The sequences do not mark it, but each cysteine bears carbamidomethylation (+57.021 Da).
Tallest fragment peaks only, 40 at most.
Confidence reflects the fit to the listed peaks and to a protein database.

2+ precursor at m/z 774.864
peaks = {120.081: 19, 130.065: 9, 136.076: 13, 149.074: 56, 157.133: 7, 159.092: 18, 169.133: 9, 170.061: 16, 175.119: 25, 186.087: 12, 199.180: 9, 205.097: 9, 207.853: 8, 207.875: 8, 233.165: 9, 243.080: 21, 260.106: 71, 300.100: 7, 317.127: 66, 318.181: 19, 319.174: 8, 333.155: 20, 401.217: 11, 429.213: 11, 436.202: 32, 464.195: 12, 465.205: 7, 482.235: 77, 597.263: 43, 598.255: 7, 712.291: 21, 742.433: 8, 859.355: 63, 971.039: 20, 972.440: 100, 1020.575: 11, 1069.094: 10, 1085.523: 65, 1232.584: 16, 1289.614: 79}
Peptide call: MQGFIIFDDYGSR
Posterior probability: 99%
Elemental formula: C70H101N17O21S | Bonds covered: 10 of 12 | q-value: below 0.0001 | Neutral mass: 1547.713 Da | Order not shown by the fragments: M1-Q2, G11-S12
Fragment assignments: immonium F 120.081, immonium Y 136.076, y(1) 175.119, internal QG 186.087, internal GF 205.097, b(2)-NH3 243.080, b(2) 260.106, b(3)-NH3 300.100, b(3) 317.127, internal GFI 318.181, y(3) 319.174, internal QGF 333.155, a(4) 436.202, b(4) 464.195, y(4)-NH3 465.205, y(4) 482.235, y(5) 597.263, y(6) 712.291, y(7) 859.355, y(8) 972.440, y(9) 1085.523, y(10) 1232.584, y(11) 1289.614

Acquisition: Protease: trypsin. The instrument was Q Exactive, and the fragmentation method was HCD.